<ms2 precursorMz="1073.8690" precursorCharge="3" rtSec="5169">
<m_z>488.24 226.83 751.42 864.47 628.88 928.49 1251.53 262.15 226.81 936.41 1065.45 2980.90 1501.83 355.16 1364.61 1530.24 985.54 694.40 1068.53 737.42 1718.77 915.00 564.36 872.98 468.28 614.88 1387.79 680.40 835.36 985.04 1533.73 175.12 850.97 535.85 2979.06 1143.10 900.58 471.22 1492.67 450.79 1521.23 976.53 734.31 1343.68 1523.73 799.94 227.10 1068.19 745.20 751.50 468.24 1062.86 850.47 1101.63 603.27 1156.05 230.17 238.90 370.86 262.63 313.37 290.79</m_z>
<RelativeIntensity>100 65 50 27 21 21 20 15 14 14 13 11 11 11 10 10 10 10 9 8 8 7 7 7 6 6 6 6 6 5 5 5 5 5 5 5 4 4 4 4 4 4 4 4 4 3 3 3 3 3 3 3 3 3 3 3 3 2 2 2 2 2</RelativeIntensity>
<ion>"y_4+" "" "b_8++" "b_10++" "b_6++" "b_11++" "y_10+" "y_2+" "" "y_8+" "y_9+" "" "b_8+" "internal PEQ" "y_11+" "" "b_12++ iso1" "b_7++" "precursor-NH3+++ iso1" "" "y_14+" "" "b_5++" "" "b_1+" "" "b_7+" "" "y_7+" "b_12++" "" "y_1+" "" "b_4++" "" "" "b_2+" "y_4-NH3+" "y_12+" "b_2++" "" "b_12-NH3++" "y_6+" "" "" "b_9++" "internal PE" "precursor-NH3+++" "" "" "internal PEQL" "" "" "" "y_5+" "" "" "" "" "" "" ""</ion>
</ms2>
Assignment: (+304.21)-YK(+304.21)GLGEMNPEQLWETTMDPESR - 99%
Calculated mass: 3218.5873 Da | Share of listed intensity explained: 69% | Measured neutral mass: 3218.585 Da | Order not shown by the fragments: G3-L4, P19-E20

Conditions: The peptides come from proteins digested with trypsin. Mass spectrometer: Orbitrap Fusion Lumos.